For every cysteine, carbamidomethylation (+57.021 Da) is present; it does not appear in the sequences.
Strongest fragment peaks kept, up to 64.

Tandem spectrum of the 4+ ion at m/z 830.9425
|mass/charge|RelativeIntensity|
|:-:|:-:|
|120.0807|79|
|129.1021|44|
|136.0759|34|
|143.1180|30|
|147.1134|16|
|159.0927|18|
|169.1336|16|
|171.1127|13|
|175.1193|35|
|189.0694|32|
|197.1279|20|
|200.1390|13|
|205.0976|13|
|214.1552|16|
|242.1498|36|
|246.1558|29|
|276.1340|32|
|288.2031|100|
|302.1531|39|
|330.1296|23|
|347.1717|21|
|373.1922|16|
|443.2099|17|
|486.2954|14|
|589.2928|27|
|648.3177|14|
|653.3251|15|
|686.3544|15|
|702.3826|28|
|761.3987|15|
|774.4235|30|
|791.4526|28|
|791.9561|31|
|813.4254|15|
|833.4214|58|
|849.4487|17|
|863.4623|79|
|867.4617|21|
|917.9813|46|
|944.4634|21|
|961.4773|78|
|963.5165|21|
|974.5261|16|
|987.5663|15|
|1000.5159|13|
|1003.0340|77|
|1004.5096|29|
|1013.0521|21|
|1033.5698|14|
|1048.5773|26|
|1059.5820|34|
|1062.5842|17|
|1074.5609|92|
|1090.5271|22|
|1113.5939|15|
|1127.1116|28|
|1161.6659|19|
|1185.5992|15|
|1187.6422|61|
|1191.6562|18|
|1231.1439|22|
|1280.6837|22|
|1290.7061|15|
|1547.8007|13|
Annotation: Imm-F 120.0807; Imm-Y 136.0759; internal GI-28 143.1180; internal GI 171.1127; y1 175.1193; b2 189.0694; internal QI-28 214.1552; internal QI 242.1498; internal FQ 276.1340; y2 288.2031; b3 302.1531; internal VDD 330.1296; internal AFQ 347.1717; b4 373.1922; b6 648.3177; y5 653.3251; b7 761.3987; y13(2+) 774.4235; y7 863.4623; y15(2+) 867.4617; y16(2+) 917.9813; y17(2+) 974.5261; y18(2+) 1003.0340; y9 1048.5773; y19(2+) 1059.5820; b10 1090.5271; y10 1161.6659; b11-18 1185.5992; y22(2+) 1231.1439; y23(2+) 1280.6837; y11 1290.7061
Top hit: MGIAFQIVDDILGITADEKELGKPLYSDIR, very high, 99%
Mods: none | Elemental formula: C149H242N36O47S | Precursor error: +1.1 ppm | Share of listed intensity explained: 53% | Bond coverage: 20 of 29 | Measured neutral mass: 3319.741 Da | Order not fixed by the main ion series: M1-G2, F5-Q6, A16-D17, E18-K19, G22-K23, P24-L25, Y26-D28

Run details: The sample: organism: Metallosphaera javensis; material: whole cells; treatment: none (host monoculture). enzyme=trypsin. Tandem mass spectra were obtained on Orbitrap Exploris 480 by means of HCD fragmentation.